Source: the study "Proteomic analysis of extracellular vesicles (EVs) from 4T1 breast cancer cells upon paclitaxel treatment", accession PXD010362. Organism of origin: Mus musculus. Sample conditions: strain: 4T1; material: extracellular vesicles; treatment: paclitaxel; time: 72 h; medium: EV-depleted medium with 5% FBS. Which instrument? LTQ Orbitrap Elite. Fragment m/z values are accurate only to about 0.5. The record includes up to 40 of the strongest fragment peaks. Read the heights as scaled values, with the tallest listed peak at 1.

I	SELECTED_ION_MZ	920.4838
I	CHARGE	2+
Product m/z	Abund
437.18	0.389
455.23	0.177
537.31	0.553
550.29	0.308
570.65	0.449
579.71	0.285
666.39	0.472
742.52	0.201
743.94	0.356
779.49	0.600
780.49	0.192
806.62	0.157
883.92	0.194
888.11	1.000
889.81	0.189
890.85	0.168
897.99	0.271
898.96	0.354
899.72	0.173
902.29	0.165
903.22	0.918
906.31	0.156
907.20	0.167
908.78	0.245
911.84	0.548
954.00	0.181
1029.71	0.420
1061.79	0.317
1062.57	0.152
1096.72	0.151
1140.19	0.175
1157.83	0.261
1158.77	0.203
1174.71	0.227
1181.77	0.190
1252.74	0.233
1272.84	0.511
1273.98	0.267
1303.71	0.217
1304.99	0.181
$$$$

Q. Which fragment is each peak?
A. 779.49 = y6; 537.31 = y4; 911.84 = precursor-H2O 2+; 1272.84 = y10; 666.39 = y5; 1029.71 = y8; 437.18 = b4-H2O; 743.94 = y12 2+; 1061.79 = b9; 550.29 = b5-H2O; 579.71 = y9 2+; 1273.98 = y10 13C; 1157.83 = y9; 1174.71 = b10; 1303.71 = b11; 1158.77 = y9 13C; 780.49 = y6 13C; 455.23 = b4

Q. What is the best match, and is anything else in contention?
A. (pyro)-QLETIDQLHLEYAKR
Confidence: 99%

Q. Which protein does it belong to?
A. Alpha-actinin-4 (Actn4, P57780), residues 523 to 537.

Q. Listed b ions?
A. b4, b9, b10 and b11.

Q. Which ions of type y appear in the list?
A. y4, y5, y6, y8, y9, y10 and y12.